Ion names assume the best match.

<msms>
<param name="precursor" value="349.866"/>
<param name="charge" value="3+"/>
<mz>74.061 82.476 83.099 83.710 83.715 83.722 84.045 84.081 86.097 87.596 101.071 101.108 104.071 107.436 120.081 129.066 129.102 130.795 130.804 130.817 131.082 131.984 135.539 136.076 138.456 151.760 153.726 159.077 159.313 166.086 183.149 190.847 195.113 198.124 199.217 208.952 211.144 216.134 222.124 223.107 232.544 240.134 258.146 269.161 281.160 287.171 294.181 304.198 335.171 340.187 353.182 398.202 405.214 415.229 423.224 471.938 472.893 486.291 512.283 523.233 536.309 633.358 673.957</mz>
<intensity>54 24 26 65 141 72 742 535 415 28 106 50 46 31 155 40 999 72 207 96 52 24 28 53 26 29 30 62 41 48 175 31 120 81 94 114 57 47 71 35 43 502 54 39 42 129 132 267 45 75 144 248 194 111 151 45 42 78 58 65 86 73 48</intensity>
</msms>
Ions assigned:
y1	166.086
y2	294.181
y3	423.224
y4	536.309
y5	633.358
b2	216.134
b3	287.171
b4	415.229
b5	512.283
y3-H2O	405.214
b2-H2O	198.124
b3-H2O	269.161
b4-NH3	398.202
a1	101.108
internal PIE	340.187
Imm-E-H2O	84.045
Imm-K-NH3	84.081
Imm-L/I	86.097
Imm-Q	101.071
Imm-F	120.081
Proposed peptides:
#1 KSAQPIEKF (prob. 99%)
Modifications: none
Monoisotopic mass: 1046.5760 Da
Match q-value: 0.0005
From protein: Cyclin-dependent kinase 6 (CDK6, Q00534)
Residues: 257-265
Taxon: Homo sapiens
Neutral mass: 1046.576 Da
Order taken from the database: K1-S2

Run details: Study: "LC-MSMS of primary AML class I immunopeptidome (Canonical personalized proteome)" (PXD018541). The sample analysed here came from Homo sapiens. Conditions of this sample: material: leukemic blasts; clinical group: acute myeloid leukemia; extract: MHC class I peptides. Undigested sample; no protease applied. Which instrument? Q Exactive HF.